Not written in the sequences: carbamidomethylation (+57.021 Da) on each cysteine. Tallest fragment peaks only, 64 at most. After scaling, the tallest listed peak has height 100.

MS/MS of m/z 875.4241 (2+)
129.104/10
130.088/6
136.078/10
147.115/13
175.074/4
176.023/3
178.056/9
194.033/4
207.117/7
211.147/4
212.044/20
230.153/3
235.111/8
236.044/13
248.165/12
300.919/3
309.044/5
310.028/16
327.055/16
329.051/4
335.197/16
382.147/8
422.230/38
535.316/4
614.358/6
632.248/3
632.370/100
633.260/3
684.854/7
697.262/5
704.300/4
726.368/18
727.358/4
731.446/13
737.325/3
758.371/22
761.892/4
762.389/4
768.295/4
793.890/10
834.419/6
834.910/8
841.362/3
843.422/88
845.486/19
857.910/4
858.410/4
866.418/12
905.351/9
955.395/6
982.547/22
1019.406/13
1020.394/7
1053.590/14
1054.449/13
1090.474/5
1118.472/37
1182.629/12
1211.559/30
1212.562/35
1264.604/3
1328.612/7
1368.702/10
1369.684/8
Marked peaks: 147.115 [y(1)]; 248.165 [y(2)]; 335.197 [y(3)]; 422.230 [y(4)]; 535.316 [y(5)]; 632.370 [y(6)]; 731.446 [y(7)]; 845.486 [y(8)]; 982.547 [y(9)]; 1053.590 [y(10)]; 1182.629 [y(11)]; 1368.702 [y(13)]; 684.854 [y(13)++]; 758.371 [y(14)++]; 793.890 [y(15)++]; 235.111 [b(2)]; 382.147 [b(3)]; 697.262 [b(6)]; 768.295 [b(7)]; 905.351 [b(8)]; 1019.406 [b(9)]; 1118.472 [b(10)]; 1328.612 [b(12)]; 129.104 [y(1)-H2O]; 130.088 [y(1)-NH3]; 230.153 [y(2)-H2O]; 614.358 [y(6)-H2O]; 726.368 [y(14)-CH4SO++]; 761.892 [y(15)-CH4SO++]; 633.260 [b(6)-CH4SO]; 704.300 [b(7)-CH4SO]; 841.362 [b(8)-CH4SO]; 207.117 [a(2)]; 1090.474 [a(10)]; 843.422 [precursor-CH4SO++]; 866.418 [precursor-H2O++]; 175.074 [int SS]; 211.147 [int PI]; 136.078 [immonium Y]; 762.389 [y(15)-CH4SO++ iso1]
Proposed peptide: YAM(ox)GEEAHNVPISSTK
Assignment confidence: confident
Alternative assignments: none found
Modified residues: oxidation on M3 | Monoisotopic mass: 1748.8039 Da | Explained intensity: 72% | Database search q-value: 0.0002 | Organism: Carnobacterium divergens | Order not fixed by the main ion series: G4-E5

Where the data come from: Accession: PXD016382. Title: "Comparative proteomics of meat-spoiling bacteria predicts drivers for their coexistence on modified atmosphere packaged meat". Recorded for this sample: material: bacterial cells; medium: meat simulation medium; time: exponential growth phase. Digested with trypsin. Which instrument and fragmentation? Q Exactive HF-X and HCD.